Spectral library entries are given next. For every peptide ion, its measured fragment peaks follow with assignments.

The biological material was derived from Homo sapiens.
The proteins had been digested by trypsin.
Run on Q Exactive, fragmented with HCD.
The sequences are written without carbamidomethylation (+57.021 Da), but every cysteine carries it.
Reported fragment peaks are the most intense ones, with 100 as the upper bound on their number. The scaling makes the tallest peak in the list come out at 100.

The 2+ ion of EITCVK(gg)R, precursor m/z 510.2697
101.072  2 / 102.056  6 a1 / 112.088  1 Imm-R-NH3 / 115.051  5 / 119.082  12
129.066  11 / 129.103  4 / 133.044  10 Imm-C(cam) / 141.066  2 / 141.103  2
143.118  4 / 145.098  2 / 147.113  1 / 152.108  1 / 153.066  3
158.093  2 y1-NH3 / 169.098  1 / 170.118  5 / 171.114  2 / 175.119  32 y1
175.128  1 / 186.124  3 / 187.144  2 / 197.129  38 / 204.135  2
215.140  100 a2 / 217.928  3 / 217.948  2 / 218.537  3 / 218.548  2
225.124  11 b2-H2O / 227.049  3 / 232.112  2 / 234.091  4 internal TC-CO / 243.135  13 b2
243.148  1 / 244.076  1 internal TC-H2O / 262.086  15 internal TC / 270.145  3 / 271.140  1
280.167  2 / 281.661  2 / 301.659  3 / 302.402  2 / 303.215  2
308.161  3 / 310.171  8 / 325.188  5 / 326.172  17 b3-H2O / 329.678  1
330.170  2 y4-NH3++ / 332.185  7 / 338.683  10 y4++ / 343.177  1 / 343.199  2
344.183  1 b3 / 351.691  2 / 360.237  6 / 360.696  13 / 361.154  2 internal TCV
371.688  1 / 377.183  5 / 380.202  7 y5-H2O++ / 389.206  16 y5++ / 395.194  2
400.231  5 y2-NH3 / 408.226  1 / 417.258  32 y2 / 430.233  2 / 435.239  3
440.198  1 / 444.244  9 / 458.209  1 / 459.305  8 / 463.748  4
468.193  2 / 472.754  5 / 481.252  1 / 486.203  1 b4-H2O / 492.260  2
494.264  1 / 499.300  2 y3-NH3 / 502.245  1 internal CVK(gg) / 516.327  41 y3 / 562.316  2
563.310  2 / 619.336  4 / 659.334  2 y4-NH3 / 663.362  2 / 676.358  44 y4
686.399  2 / 720.385  4 / 733.381  4 / 759.396  2 y5-H2O / 760.380  4 y5-NH3
776.379  1 / 777.406  88 y5 / 805.446  1 / 850.444  3 / 887.482  3
Confidence: 99%

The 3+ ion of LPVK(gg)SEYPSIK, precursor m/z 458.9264
101.072  7 / 102.056  21 Imm-E / 110.072  65 / 115.051  17 / 120.081  52
129.103  50 y1-H2O / 130.087  23 y1-NH3 / 136.076  100 Imm-Y / 140.071  20 / 141.103  13
143.118  5 / 147.113  42 y1 / 155.082  20 / 155.107  6 / 156.077  60
167.071  7 / 167.082  18 / 169.134  37 / 173.092  10 / 173.129  25
175.119  31 / 183.113  11 / 183.149  22 a2 / 185.092  31 / 189.088  6
189.160  9 / 197.129  18 / 199.181  16 / 201.087  12 / 201.112  6
201.124  30 / 203.103  6 / 209.104  5 / 211.145  24 b2 / 213.087  8
214.119  6 / 217.082  7 / 219.080  17 / 221.129  20 / 222.645  42 y4++
225.043  6 / 225.112  10 / 227.115  17 / 229.119  18 / 238.119  8
239.095  7 / 240.171  7 / 240.632  14 / 242.186  7 y2-H2O / 244.093  5
247.130  9 / 248.168  7 / 249.638  8 / 250.119  14 / 254.151  11
260.197  29 y2 / 271.141  18 / 271.177  8 / 272.172  25 / 275.126  8
280.166  12 internal PSI-H2O / 298.177  10 internal PSI / 299.062  7 / 310.213  6 b3 / 325.188  11
325.224  5 / 330.178  6 / 347.230  21 y3 / 361.246  8 / 367.199  14
395.709  20 / 401.214  12 / 423.741  6 / 426.274  13 y4-H2O / 439.268  7 internal PVK(gg)
444.283  97 y4 / 452.251  6 / 480.258  25 / 498.267  9 / 498.305  6
513.279  7 / 528.779  6 / 529.274  6 / 555.328  28 / 569.304  6
574.322  9 / 587.281  18 / 602.833  16 / 607.347  19 y5 / 631.347  9 y10++
637.296  8 / 655.343  6 internal PVK(gg)SE / 668.411  18 / 736.390  6 y6 / 747.416  6
768.429  7 b6 / 823.421  21 y7 / 917.450  7 / 918.457  11 / 1065.567  6 y8
Confidence: 99%

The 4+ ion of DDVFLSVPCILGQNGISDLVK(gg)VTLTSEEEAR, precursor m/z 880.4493
101.072  7 Imm-Q / 110.072  7 / 115.087  6 / 120.081  45 Imm-F / 129.103  8
136.076  14 / 143.118  9 internal LG-CO / 157.134  5 / 159.092  20 / 159.113  8 internal SV-CO
171.113  6 internal LG / 175.119  24 y1 / 183.150  8 / 185.056  8 / 185.129  7
187.109  6 internal SV / 187.144  18 internal TL-CO / 197.129  6 internal VP / 200.139  5 / 201.124  11 internal LS
203.066  10 a2 / 211.145  9 / 215.140  7 internal TL / 219.150  22 internal VF-CO / 230.096  9 internal PC-CO
231.062  36 b2 / 233.165  16 internal FL-CO / 243.146  5 / 246.157  20 y2 / 247.145  30 internal VF
258.091  41 internal PC / 259.170  13 / 261.160  15 internal FL / 271.141  6 / 280.166  10
284.124  5 / 300.156  8 / 302.135  24 a3 / 302.403  6 / 314.219  5 internal VK(gg)-CO
315.207  5 / 316.150  9 internal ISD / 324.229  7 / 330.130  100 b3 / 330.182  20 internal FLS-H2O
342.215  26 internal VK(gg) / 343.180  5 / 348.193  8 internal FLS / 360.229  8 internal VFL / 362.172  5 internal DVF
371.176  41 internal PCI / 375.200  8 y3 / 395.266  8 / 398.191  6 / 399.152  25
415.218  6 internal SDLV / 429.251  8 / 443.263  12 internal K(gg)VT / 449.204  6 a4 / 470.229  5
477.200  36 b4 / 484.260  23 internal PCIL / 491.215  6 / 498.221  35 / 504.243  15 y4
546.222  10 / 562.290  8 a5 / 590.285  15 b5 / 623.376  8 / 633.286  13 y5
645.289  20 / 659.305  10 b6-H2O / 659.378  6 / 669.340  12 internal PCILGQ / 677.314  8 b6
688.857  11 y11++ / 720.318  42 y6 / 758.374  13 b7-H2O / 821.366  74 y7 / 855.913  8
887.441  5 y15-NH3++ / 912.457  7 / 934.451  38 y8 / 953.493  7 / 967.974  8
976.488  5 / 1017.488  8 y9-H2O / 1024.497  7 / 1035.498  72 y9 / 1119.562  5
1130.583  6 y20++ / 1134.567  40 y10 / 1155.548  12 / 1268.635  6 / 1367.702  11
1372.710  6 / 1376.705  18 y11 / 1384.727  5 / 1475.771  5 y12 / 1791.925  6
Confidence: 99%

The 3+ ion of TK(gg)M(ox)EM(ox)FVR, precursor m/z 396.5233
101.072  7 / 102.056  18 Imm-E / 110.072  53 / 115.051  50 / 116.071  6
120.081  48 Imm-F / 127.087  34 / 128.071  8 / 129.103  87 / 130.066  7
130.087  27 / 130.160  24 / 136.076  14 / 141.103  38 / 144.081  10
147.044  9 / 147.113  25 / 156.077  12 / 158.093  11 y1-NH3 / 158.603  6
166.061  9 / 167.118  8 / 169.098  7 / 171.150  10 / 175.119  91 y1
183.113  8 / 189.160  8 / 199.072  7 / 204.134  16 / 212.139  7
214.119  23 / 217.607  8 / 218.816  11 / 218.829  38 / 221.961  6
223.155  8 / 230.150  9 / 240.135  7 / 247.145  6 / 251.151  22
252.134  9 / 252.651  13 / 258.169  7 / 260.197  7 / 269.161  17
271.141  14 / 274.188  55 y2 / 277.085  9 / 284.172  16 / 287.172  8
295.139  6 / 301.187  17 / 302.405  11 / 308.166  11 / 310.639  6 b4++
313.154  10 / 314.642  10 / 317.168  7 / 322.188  9 / 323.647  8
328.847  17 / 329.182  17 / 334.851  52 / 337.177  7 / 340.680  9
344.195  9 b2 / 350.181  30 / 353.858  12 / 354.924  8 / 355.647  6
356.184  58 / 358.690  18 / 372.680  8 / 378.118  8 / 378.156  21
378.193  26 / 385.709  8 / 390.690  20 / 402.237  7 / 413.440  7
413.496  7 / 421.257  100 y3 / 447.261  6 / 451.249  9 / 464.257  6
473.265  6 / 473.764  6 / 483.247  18 / 491.230  7 b3 / 496.257  8
504.295  16 y4-CH4SO / 505.262  11 / 533.773  11 / 537.261  7 / 568.293  14 y4
615.327  13 / 633.337  10 y5-CH4SO / 697.334  13 y5 / 716.375  16 / 780.373  19 y6-CH4SO
Confidence: 99%

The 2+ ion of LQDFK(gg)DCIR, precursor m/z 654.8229
101.072  21 Imm-Q / 102.056  6 / 110.072  7 / 115.051  5 / 120.081  100 Imm-F
123.081  4 / 129.067  9 / 129.103  59 / 130.087  28 / 131.118  40
136.076  4 / 139.051  8 / 139.087  10 / 141.103  12 / 147.113  35
150.055  18 / 167.082  8 / 171.077  7 / 175.119  22 y1 / 181.061  6
183.113  8 / 201.123  5 / 203.085  16 / 208.097  7 / 211.108  6
214.053  20 / 217.082  4 / 218.403  6 / 218.413  8 / 218.422  7
225.124  21 b2-NH3 / 226.083  7 / 227.067  5 / 228.135  18 / 229.118  8
231.080  16 / 231.098  7 / 233.056  4 / 234.124  9 / 239.151  7
240.135  13 / 242.150  28 b2 / 244.093  10 / 250.083  13 / 257.161  25
258.146  42 / 271.141  12 / 275.172  27 / 288.203  7 y2 / 295.079  25
295.142  5 / 300.119  17 / 302.393  7 / 302.414  7 / 318.130  17
322.141  5 / 339.203  4 / 341.108  4 / 342.094  6 / 357.177  21 b3
359.140  7 / 374.241  26 / 412.386  6 / 417.200  7 / 423.138  9
439.248  4 / 448.235  22 y3 / 467.257  5 / 486.275  4 / 503.284  10
508.170  6 / 532.747  17 / 539.161  5 / 540.790  4 / 541.291  7
561.256  4 / 562.272  4 / 563.262  29 y4 / 580.280  5 / 589.193  6
589.275  19 y8-H2O++ / 597.800  5 / 604.333  16 / 637.305  9 / 638.318  4
653.193  25 / 659.338  4 / 674.344  5 / 691.363  57 / 702.278  5
712.861  4 / 713.369  7 / 767.281  5 / 805.400  20 y5 / 881.324  5
933.503  9 / 934.505  14 / 952.469  24 y6 / 1067.498  55 y7 / 1081.571  6
Confidence: 99%